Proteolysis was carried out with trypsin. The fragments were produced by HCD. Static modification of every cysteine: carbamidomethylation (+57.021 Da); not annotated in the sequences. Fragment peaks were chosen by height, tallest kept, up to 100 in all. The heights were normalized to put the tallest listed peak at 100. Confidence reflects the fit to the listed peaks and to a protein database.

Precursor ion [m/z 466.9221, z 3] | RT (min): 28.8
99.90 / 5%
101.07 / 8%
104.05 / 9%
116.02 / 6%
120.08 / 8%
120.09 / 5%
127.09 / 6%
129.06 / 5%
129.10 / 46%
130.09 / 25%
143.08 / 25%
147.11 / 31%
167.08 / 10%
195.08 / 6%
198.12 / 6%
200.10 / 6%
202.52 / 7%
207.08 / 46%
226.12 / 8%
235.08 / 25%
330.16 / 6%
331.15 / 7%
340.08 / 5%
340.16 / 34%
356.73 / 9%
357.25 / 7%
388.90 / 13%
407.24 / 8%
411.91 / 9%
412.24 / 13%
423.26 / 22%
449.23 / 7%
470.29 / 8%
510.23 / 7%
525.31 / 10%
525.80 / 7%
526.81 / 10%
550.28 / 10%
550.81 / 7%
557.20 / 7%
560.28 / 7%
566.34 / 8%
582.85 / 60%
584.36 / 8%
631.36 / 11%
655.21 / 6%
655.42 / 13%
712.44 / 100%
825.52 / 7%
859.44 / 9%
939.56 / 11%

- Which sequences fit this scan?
  M[Oxidation]SPQNIGAARPIK
Confidence in the match: firm, 99%

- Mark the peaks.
  147.11: y1 +K, 357.25: y3 +PI, 655.42: y6 +AAR, 712.44: y7 +G, 356.73: y7(2+), 825.52: y8 +I, 939.56: y9 +N, 470.29: y9(2+), 582.85: y11(2+) +PQ, 388.90: y11(3+), 235.08: b2 +M[Oxidation]S, 129.10: y1-H2O, 130.09: y1-NH3, 525.80: y10-NH3(2+), 510.23: b5-CH4SO, 557.20: b5-NH3, 207.08: a2, 129.06: internal GA, 143.08: internal AA, 198.12: internal PQ-CO, 200.10: internal GAA, 226.12: internal PQ, 340.16: internal PQN, 101.07: imm Q, 104.05: imm M